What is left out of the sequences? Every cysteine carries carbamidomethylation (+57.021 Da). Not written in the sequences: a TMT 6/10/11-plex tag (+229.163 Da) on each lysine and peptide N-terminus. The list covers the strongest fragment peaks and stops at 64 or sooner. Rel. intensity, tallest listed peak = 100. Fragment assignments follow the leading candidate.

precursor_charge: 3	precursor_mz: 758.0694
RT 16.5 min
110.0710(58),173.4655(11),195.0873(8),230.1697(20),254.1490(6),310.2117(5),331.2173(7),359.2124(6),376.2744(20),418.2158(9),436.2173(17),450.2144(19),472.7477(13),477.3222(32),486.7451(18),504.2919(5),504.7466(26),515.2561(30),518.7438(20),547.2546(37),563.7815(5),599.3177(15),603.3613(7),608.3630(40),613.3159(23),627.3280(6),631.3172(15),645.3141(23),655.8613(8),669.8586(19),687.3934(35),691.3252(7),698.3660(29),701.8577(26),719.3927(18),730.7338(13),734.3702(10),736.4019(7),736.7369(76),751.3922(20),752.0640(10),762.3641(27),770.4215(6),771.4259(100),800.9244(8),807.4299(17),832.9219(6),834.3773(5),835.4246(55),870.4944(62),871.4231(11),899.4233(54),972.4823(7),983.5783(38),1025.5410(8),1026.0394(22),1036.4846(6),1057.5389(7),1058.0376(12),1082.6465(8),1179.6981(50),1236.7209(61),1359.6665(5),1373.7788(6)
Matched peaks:
| m/z | ion |
|---|---|
| 376.2744 | y1 +K |
| 477.3222 | y2 +T |
| 608.3630 | y3 +M |
| 771.4259 | y4 +Y |
| 870.4944 | y5 +V |
| 983.5783 | y6 +L |
| 1082.6465 | y7 +V |
| 1179.6981 | y8 +P |
| 1236.7209 | y9 +G |
| 1373.7788 | y10 +H |
| 687.3934 | y10++ |
| 359.2124 | b1 +E |
| 691.3252 | b5 |
| 762.3641 | b6 +A |
| 899.4233 | b7 +H |
| 450.2144 | b7++ |
| 1036.4846 | b8 +H |
| 518.7438 | b8++ |
| 547.2546 | b9++ +G |
| 645.3141 | b11++ +PV |
| 701.8577 | b12++ +L |
| 751.3922 | b13++ +V |
| 832.9219 | b14++ +Y |
| 627.3280 | b5-CH4SO |
| 698.3660 | b6-CH4SO |
| 835.4246 | b7-CH4SO |
| 972.4823 | b8-CH4SO |
| 331.2173 | a1 |
| 734.3702 | a6 |
| 871.4231 | a7 |
| 736.7369 | parent-CH4SO+++ |
| 752.0640 | parent-H2O+++ |
| 195.0873 | internal HG |
| 254.1490 | internal GPV |
| 310.2117 | internal PVL |
| 110.0710 | imm(H) |
| 230.1697 | whole tag |
Matches:
- EAM[+15.9949]GGAHHGPVLVYMTK - confident, 99%
Modified residues: oxidation on M3
Error: -2.0 ppm
Share of listed intensity explained: 74%
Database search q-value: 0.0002
Observed mass: 2271.186 Da

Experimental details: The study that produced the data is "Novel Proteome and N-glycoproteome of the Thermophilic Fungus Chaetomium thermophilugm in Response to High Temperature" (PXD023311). The sample comes from Thermochaetoides thermophila. The proteins had been digested by trypsin. The peptide ions were fragmented by HCD; the mass spectrometer was Q Exactive Plus.